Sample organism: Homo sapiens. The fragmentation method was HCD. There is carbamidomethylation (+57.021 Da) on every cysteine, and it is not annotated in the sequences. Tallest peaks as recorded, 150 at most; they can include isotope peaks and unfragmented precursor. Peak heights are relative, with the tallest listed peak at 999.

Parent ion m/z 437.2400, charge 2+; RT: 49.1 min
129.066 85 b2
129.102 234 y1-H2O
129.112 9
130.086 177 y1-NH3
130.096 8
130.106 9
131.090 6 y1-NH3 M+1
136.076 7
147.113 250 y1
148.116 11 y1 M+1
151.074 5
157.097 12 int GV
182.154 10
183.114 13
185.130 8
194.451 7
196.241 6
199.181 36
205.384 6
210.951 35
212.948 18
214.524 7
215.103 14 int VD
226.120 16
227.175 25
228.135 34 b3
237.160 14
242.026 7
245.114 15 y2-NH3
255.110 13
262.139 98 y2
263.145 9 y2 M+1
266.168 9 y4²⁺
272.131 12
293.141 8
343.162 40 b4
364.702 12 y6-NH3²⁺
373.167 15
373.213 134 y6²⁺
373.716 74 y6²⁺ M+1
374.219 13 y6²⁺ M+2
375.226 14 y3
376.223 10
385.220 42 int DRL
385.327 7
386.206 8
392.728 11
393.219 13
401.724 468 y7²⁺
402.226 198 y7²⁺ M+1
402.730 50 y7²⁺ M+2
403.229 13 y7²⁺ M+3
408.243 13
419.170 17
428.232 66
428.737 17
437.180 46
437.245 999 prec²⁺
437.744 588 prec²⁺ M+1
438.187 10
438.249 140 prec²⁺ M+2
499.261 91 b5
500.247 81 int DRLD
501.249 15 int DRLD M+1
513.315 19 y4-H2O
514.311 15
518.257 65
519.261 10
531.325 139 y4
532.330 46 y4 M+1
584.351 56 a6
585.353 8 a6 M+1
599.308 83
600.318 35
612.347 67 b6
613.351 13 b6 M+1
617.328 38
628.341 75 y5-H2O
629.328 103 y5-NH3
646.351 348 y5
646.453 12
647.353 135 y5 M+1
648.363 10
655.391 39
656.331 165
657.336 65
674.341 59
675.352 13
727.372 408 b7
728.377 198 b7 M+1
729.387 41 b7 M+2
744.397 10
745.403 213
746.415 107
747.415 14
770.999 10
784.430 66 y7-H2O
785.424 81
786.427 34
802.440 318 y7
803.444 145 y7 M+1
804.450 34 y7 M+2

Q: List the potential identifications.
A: AGVDRLDK, probable

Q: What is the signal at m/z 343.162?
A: The peak at m/z 343.162 belongs to b4, i.e. the first 4 residues (AGVD), charge 1+.

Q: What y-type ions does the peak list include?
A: y1, y2, y3, y4, y5, y6 and y7.

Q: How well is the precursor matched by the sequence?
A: -7.0 ppm, based on a calculated m/z of 437.2431.